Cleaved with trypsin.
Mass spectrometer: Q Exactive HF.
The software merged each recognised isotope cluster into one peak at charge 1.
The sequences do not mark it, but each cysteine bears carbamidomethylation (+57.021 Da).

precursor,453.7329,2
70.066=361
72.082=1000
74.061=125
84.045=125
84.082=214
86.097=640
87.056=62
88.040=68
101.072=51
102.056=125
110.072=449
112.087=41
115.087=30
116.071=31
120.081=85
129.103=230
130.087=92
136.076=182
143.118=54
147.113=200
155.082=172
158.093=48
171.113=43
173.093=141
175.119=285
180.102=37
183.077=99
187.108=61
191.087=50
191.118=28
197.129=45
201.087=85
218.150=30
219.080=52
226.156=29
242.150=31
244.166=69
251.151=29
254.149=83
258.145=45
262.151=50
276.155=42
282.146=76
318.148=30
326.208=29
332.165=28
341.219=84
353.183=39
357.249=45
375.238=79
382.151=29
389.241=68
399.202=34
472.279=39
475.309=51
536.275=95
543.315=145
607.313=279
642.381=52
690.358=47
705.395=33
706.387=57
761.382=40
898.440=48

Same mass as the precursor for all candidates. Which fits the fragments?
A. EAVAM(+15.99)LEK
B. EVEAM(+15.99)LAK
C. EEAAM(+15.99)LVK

A = EAVAM(+15.99)LEK. Totals of matched b and y ions: 7 for A, 2 for B and 1 for C.

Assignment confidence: high
Annotated peaks: 72.082 is V immonium, 84.045 is E-H2O immonium, 84.082 is K-NH3 immonium, 86.097 is L/I immonium, 102.056 is a1, 129.103 is y1-H2O, 130.087 is y1-NH3, 143.118 is int(AV-CO), 147.113 is y1, 171.113 is int(AV), 173.093 is a2, 183.077 is b2-H2O, 191.087 is int(AM(+15.99)-CO), 201.087 is b2, 219.080 is int(AM(+15.99)), 242.150 is int(AVA), 258.145 is y2-H2O, 276.155 is y2, 282.146 is b3-H2O, 318.148 is int(VAM(+15.99)), 332.165 is int(AM(+15.99)L), 353.183 is b4-H2O, 389.241 is y3, 472.279 is y4-CH4SO, 536.275 is y4, 543.315 is y5-CH4SO, 607.313 is y5, 642.381 is y6-CH4SO, 706.387 is y6